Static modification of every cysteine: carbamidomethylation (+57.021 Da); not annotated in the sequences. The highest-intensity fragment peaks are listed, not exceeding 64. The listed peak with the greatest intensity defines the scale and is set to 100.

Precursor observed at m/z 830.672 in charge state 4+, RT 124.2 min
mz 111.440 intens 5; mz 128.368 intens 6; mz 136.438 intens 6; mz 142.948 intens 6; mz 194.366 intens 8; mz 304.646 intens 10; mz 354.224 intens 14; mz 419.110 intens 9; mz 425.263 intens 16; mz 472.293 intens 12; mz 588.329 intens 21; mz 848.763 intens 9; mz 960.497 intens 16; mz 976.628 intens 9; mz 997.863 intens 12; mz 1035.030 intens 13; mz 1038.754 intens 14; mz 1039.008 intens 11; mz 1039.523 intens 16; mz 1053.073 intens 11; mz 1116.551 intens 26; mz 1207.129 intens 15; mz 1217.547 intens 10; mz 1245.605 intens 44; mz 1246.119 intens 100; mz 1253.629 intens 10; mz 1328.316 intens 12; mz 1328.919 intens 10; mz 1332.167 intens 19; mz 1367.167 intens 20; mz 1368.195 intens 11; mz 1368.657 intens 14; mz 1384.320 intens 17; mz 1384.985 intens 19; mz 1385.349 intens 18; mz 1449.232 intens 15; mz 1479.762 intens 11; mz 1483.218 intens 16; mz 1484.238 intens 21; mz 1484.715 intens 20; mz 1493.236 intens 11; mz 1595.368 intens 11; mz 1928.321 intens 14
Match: KHAAYAWPFYKPVDVEALGLHDYCDIIK [90%]
PTMs: only the fixed ones | Elemental formula: C157H227N37O41S | Monoisotopic mass: 3318.6536 Da | Bond coverage: 7 of 27 | Species: Homo sapiens | Measured neutral mass: 3318.659 Da
Peak identities:
mz 111.440 intens 5 <none>; mz 128.368 intens 6 <none>; mz 136.438 intens 6 <none>; mz 142.948 intens 6 <none>; mz 194.366 intens 8 <none>; mz 304.646 intens 10 <none>; mz 354.224 intens 14 <c3>; mz 419.110 intens 9 <none>; mz 425.263 intens 16 <c4>; mz 472.293 intens 12 <z4>; mz 588.329 intens 21 <c5>; mz 848.763 intens 9 <none>; mz 960.497 intens 16 <c16²⁺>; mz 976.628 intens 9 <none>; mz 997.863 intens 12 <none>; mz 1035.030 intens 13 <z18²⁺>; mz 1038.754 intens 14 <none>; mz 1039.008 intens 11 <none>; mz 1039.523 intens 16 <none>; mz 1053.073 intens 11 <none>; mz 1116.551 intens 26 <z19²⁺>; mz 1207.129 intens 15 <none>; mz 1217.547 intens 10 <none>; mz 1245.605 intens 44 <none>; mz 1246.119 intens 100 <none>; mz 1253.629 intens 10 <none>; mz 1328.316 intens 12 <none>; mz 1328.919 intens 10 <none>; mz 1332.167 intens 19 <none>; mz 1367.167 intens 20 <z23²⁺>; mz 1368.195 intens 11 <none>; mz 1368.657 intens 14 <none>; mz 1384.320 intens 17 <none>; mz 1384.985 intens 19 <none>; mz 1385.349 intens 18 <none>; mz 1449.232 intens 15 <none>; mz 1479.762 intens 11 <none>; mz 1483.218 intens 16 <none>; mz 1484.238 intens 21 <z25²⁺>; mz 1484.715 intens 20 <none>; mz 1493.236 intens 11 <none>; mz 1595.368 intens 11 <none>; mz 1928.321 intens 14 <none>

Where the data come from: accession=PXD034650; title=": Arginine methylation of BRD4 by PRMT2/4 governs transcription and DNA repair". The sample originates from Homo sapiens. Proteins were cut into peptides with trypsin. Which instrument and fragmentation? Orbitrap Fusion Lumos and ETD.